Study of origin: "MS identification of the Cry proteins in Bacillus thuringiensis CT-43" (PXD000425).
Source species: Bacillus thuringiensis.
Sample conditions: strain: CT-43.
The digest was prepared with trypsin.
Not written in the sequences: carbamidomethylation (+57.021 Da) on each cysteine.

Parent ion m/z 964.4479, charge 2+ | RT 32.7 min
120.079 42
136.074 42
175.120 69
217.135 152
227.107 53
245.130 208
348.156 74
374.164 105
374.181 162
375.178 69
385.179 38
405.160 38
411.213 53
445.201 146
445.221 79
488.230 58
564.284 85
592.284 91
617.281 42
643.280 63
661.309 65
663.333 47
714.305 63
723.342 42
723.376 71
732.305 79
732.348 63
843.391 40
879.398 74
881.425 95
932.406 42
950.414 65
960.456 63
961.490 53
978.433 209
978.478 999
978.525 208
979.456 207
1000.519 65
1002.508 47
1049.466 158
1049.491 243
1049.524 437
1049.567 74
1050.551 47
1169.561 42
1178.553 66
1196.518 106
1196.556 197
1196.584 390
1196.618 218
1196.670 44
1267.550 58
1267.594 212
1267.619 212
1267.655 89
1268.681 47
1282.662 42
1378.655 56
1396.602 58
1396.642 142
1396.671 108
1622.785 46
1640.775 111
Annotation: 175.12 -> y(1) +R | 723.34 -> y(6) | 881.43 -> y(8) +SA | 978.48 -> y(9) +P | 1049.49 -> y(10) +A | 1196.58 -> y(11) +F | 1267.62 -> y(12) +A | 1396.64 -> y(13) +E | 1640.78 -> y(15) +PF | 385.18 -> b(4) | 879.40 -> b(8) | 950.41 -> b(9) +A | 405.16 -> y(3)-NH3 | 960.46 -> y(9)-H2O | 1178.55 -> y(11)-H2O | 1378.66 -> y(13)-H2O | 1622.79 -> y(15)-H2O | 643.28 -> b(6)-H2O | 714.31 -> b(7)-H2O | 932.41 -> b(9)-H2O | 348.16 -> int(FEA) | 592.28 -> int(PFEAF) | 120.08 -> immonium F
Proposed peptide: TGEPFEAFAPSASLTSCR [99%]
Elemental formula: C83H126N22O29S | Theoretical neutral mass: 1926.8782 Da | Taxon: Bacillus thuringiensis | Order not shown by the fragments: T1-E3, S11-A12, S13-C17